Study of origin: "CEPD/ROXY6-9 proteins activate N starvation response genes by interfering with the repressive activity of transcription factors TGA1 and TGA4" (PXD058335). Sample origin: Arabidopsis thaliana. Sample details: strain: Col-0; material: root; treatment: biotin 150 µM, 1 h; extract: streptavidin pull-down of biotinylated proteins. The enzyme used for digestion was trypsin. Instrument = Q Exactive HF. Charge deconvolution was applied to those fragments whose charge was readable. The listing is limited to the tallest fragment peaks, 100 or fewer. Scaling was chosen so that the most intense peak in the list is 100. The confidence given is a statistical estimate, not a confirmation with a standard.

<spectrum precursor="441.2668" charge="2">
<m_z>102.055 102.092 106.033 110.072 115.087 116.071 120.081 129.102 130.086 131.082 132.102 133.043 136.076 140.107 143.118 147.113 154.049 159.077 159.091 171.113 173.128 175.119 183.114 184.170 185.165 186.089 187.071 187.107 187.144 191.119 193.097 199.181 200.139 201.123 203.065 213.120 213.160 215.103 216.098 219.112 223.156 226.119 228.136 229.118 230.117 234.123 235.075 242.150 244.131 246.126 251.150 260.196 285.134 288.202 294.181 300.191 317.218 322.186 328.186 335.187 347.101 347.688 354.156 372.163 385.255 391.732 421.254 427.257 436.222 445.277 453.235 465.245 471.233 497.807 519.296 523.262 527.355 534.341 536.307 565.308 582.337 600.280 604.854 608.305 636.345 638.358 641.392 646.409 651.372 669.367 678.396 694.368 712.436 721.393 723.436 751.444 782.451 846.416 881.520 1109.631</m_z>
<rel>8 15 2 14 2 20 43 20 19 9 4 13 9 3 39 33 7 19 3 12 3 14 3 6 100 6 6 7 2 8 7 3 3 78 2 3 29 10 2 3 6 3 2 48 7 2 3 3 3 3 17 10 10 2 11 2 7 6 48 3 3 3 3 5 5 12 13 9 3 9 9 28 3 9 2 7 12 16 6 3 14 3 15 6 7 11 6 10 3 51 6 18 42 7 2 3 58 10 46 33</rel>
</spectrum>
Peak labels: H immonium = 110.072; y1-H2O = 129.102; y1-NH3 = 130.086; y1 = 147.113; a2 = 185.165; b2 = 213.160; y2 = 260.196; b3 = 300.191; y3 = 317.218; y6(2+) = 335.187; y7(2+) = 391.732; y4 = 445.277; b5 = 565.308; y5 = 582.337; y6 = 669.367; y7 = 782.451; parent = 881.520
Candidate: VLSHQGIK
Estimated confidence: highly likely, 90%
PTMs: none; Calculated monoisotopic mass: 880.5131 Da; Precursor error: +6.8 ppm; Backbone bonds with an ion: 7 of 7; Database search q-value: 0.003; Observed mass: 880.519 Da; Residues whose order the peaks leave open: none